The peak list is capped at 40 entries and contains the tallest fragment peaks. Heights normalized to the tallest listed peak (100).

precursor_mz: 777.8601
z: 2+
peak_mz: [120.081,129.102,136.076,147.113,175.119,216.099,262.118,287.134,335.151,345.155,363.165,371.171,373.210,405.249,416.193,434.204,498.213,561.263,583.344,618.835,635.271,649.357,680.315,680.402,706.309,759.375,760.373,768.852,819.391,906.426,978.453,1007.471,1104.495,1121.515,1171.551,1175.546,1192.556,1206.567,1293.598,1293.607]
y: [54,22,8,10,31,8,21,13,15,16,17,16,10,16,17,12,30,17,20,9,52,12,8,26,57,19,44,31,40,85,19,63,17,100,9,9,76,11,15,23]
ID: GGFTANTSLAHYC(+57.02)R
Estimated confidence: almost certain, 99%
Chemical formula: C66H99N21O21S | Calculated mass: 1553.7045 Da | Precursor mass error: +0.7 ppm | Bonds covered: 11 of 13 | Protein: Ribulose bisphosphate carboxylase large chain (rbcL, Q3C1J4) | Peptide ends: one end was not made by the enzyme
Peak assignments:
120.081 → immonium F
136.076 → immonium Y
175.119 → y1
216.099 → NT internal
262.118 → b3
287.134 → TAN internal
335.151 → y2
345.155 → b4-H2O
363.165 → b4
373.210 → TSLA internal
416.193 → b5-H2O
434.204 → b5
498.213 → y3
561.263 → y9++
635.271 → y4
706.309 → y5
768.852 → parent-H2O++
819.391 → y6
906.426 → y7
1007.471 → y8
1104.495 → y9-NH3
1121.515 → y9
1192.556 → y10
1293.598 → y11

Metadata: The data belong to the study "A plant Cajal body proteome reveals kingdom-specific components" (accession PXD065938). Species sampled: Nicotiana benthamiana. Recorded for this sample: material: leaf nuclear fractions and isolated Cajal bodies; extract: fluorescence-activated sorted nuclei and particles, crosslink reversed; method: label-free, Orbitrap Exploris 480, top20 HCD; pooled peak list. Proteins were cut into peptides with trypsin. Multiply charged fragments may be listed at their singly charged m/z, since the data were charge-deconvoluted.